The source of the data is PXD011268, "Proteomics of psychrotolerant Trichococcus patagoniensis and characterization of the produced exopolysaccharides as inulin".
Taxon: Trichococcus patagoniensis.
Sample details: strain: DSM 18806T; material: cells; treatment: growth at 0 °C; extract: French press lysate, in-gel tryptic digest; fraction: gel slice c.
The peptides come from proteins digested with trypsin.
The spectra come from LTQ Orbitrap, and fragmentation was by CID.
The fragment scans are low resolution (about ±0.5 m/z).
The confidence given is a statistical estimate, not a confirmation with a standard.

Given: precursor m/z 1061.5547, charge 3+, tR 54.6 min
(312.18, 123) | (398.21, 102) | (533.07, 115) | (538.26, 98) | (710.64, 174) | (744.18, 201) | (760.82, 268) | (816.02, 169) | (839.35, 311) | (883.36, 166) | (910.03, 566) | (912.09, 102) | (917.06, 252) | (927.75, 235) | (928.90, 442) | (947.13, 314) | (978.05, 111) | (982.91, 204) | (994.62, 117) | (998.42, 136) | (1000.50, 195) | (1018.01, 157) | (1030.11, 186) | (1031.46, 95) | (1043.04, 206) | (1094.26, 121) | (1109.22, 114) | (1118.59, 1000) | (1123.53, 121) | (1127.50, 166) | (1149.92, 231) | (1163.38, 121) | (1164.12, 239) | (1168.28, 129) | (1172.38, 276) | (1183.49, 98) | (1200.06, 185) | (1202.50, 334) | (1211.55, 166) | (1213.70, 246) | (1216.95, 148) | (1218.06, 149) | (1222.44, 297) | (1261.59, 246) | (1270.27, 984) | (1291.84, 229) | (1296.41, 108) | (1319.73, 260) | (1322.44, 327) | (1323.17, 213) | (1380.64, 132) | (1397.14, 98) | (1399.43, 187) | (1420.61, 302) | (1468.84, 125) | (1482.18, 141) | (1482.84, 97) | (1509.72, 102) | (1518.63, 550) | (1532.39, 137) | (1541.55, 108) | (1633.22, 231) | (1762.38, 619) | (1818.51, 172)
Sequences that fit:
  YNLEQISVTGLNAETEPSAAALATLSEYVK (strong)
Modifications: none
Chemical formula: C140H224N34O50
Calculated monoisotopic mass: 3181.6031 Da
Error: +12.3 ppm
Share of listed intensity explained: 44%
Backbone bonds with an ion: 11 of 29
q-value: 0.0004
Protein match: Zinc transport system substrate-binding protein (C8U37_1051, A0A2T5IMP8)
Measured neutral mass: 3181.642 Da
Order not fixed by the main ion series: Y1-I6, T9-L11, N12-E14, T15-E16, P17-A20, A21-L22, T24-Y28
Peak assignments:
710.64	y(14)(2+)
839.35	y(7)
910.03	y(8)
947.13	b(8)
982.91	y(19)(2+)
1094.26	y(10)
1118.59	y(22)(2+)
1163.38	b(23)-H2O(2+)
1168.28	y(23)(2+)
1172.38	b(23)(2+)
1202.50	y(24)-H2O(2+)
1211.55	y(24)(2+)
1270.27	b(25)-H2O(2+)
1420.61	y(14)
1468.84	b(28)(2+)
1518.63	b(29)(2+)
1532.39	b(14)
1762.38	b(16)